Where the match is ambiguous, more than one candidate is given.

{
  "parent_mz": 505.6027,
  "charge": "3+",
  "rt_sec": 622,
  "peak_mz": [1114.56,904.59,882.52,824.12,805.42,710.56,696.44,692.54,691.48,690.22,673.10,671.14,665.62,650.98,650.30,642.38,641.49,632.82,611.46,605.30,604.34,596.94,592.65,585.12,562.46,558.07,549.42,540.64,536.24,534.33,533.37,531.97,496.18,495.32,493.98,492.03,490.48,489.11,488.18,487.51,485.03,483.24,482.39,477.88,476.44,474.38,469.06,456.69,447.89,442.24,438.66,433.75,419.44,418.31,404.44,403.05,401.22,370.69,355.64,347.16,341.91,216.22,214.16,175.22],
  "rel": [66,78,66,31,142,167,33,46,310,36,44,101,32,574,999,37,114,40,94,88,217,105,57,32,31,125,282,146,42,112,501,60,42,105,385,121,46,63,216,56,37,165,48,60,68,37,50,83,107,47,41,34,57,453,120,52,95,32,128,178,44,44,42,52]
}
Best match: SKGKPIVNSADAGDR, probability 0.99
Mods: none; Explained intensity: 60%; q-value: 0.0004
Assignments: y1 175.22; b2 216.22; y3 347.16; b7++ 355.64; y4-NH3 or b4 401.22; y4 418.31; y4 isotope 419.44; b9++ 456.69; b10++ 492.03; y5 533.37; y5 isotope 534.33; b11-H2O++ 540.64; b11++ 549.42; y11++ 558.07; b12++ 585.12; y6 604.34; y6 isotope 605.30; b6 611.46; y13-H2O++ 641.49; y13++ 650.30; b14++ 671.14; y7 691.48; b7 710.56; y8 805.42; y9 904.59; y11 1114.56

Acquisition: Organisms in this study: Acetobacterium wieringae and Anaerotignum neopropionicum DSM 3847. Conditions of this sample: strain: Acetobacterium wieringae strain JM + Anaerotignum neopropionicum DSM 3847; material: cell pellet; treatment: carbon monoxide with 20 mM acetate; medium: basal medium with 1 mM formate, 0.1 g/L yeast extract, 20 mM acetate, CO/N2/CO2 (50:30:20) headspace; time: day 15; extract: SDS lysate, in-gel trypsin digest; fraction: gel slice 1. Digestion was done with trypsin. Tandem mass spectra were obtained on LTQ Orbitrap by means of CID fragmentation. Fragment tolerance: 0.5 m/z.